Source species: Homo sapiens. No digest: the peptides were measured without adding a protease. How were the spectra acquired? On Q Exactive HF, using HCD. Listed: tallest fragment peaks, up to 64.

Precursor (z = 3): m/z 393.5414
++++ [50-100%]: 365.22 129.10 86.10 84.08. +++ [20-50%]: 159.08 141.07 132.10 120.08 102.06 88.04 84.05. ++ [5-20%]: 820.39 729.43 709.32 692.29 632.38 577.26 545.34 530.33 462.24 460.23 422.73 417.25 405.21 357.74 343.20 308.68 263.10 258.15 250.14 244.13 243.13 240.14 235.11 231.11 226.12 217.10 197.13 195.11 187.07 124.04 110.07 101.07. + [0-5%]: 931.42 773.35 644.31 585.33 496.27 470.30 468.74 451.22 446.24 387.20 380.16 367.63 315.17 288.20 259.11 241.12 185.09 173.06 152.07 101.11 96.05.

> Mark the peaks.
132.10: y1
258.15: b2
405.21: b3
462.24: b4
577.26: b5
692.29: b6
820.39: b7
460.23: b8²⁺
243.13: y2-NH3
470.30: y4-NH3
585.33: y5-NH3
240.14: b2-H2O
241.12: b2-NH3
387.20: b3-H2O
451.22: b8-H2O²⁺
101.11: a1
343.20: int DKV
84.05: imm(E-H2O)
84.08: imm(K-NH3)
86.10: imm(L/I)
88.04: imm(D)
101.07: imm(Q)
102.06: imm(E)
120.08: imm(F)

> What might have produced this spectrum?
KEFGDDKVQL
Confidence: 0.99
Runners-up: none close
Looks chimeric with: GEFDPSKERL, 3+, precursor 393.20. Ions: b2 187.07, y2 288.20, y3 417.25, y4 545.34, y5 632.38, y6 729.43